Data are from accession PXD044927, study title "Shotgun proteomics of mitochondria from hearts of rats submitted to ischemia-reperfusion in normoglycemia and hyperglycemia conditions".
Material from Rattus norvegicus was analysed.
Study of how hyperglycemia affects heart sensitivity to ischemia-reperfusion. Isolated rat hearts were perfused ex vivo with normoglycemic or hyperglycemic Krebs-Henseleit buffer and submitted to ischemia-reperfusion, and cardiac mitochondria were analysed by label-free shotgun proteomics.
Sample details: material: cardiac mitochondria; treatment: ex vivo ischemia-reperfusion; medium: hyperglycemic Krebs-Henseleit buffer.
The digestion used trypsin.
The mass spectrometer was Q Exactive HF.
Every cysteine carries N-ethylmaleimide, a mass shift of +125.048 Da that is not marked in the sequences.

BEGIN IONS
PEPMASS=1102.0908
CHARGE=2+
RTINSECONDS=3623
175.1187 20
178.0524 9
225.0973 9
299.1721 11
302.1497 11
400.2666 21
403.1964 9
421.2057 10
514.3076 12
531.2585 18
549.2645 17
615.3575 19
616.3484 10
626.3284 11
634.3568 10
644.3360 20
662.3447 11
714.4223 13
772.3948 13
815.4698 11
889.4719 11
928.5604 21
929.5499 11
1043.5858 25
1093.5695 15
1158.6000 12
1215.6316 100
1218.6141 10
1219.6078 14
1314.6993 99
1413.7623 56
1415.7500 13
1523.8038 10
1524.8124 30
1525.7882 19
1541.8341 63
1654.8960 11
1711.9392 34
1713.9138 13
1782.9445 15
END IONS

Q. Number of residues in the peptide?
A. The peptide is 21 residues long.

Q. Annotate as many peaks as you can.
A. 175.12 -> y1, 400.27 -> y3, 514.31 -> y4, 615.36 -> y5, 714.42 -> y6, 815.47 -> y7, 928.56 -> y8, 1043.59 -> y9, 1158.60 -> y10, 1215.63 -> y11, 1314.70 -> y12, 1413.76 -> y13, 1541.83 -> y14, 1654.90 -> y15, 1711.94 -> y16, 1782.94 -> y17, 421.21 -> b4, 549.26 -> b6, 662.34 -> b7, 889.47 -> b9, 1523.80 -> y14-H2O, 1524.81 -> y14-NH3, 302.15 -> b3-H2O, 403.20 -> b4-H2O, 531.26 -> b6-H2O, 644.34 -> b7-H2O, 772.39 -> b8-H2O, 634.36 -> a7, 1093.57 -> prec-NH3(2+), 299.17 -> int. GIQ

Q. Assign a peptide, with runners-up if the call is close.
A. FTATAGIQVVGDDLTVTNPKR [99%]

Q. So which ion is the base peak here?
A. The annotation at m/z 1215.6316 is y11, which stands for the last 11 residues (GDDLTVTNPKR), charge 1+.

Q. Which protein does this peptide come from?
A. Alpha-enolase (Eno1, P04764), residues 307 to 327; it is shared, with other genes numbering 2.

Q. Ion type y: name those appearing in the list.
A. y1, y3, y4, y5, y6, y7, y8, y9, y10, y11, y12, y13, y14, y15, y16 and y17.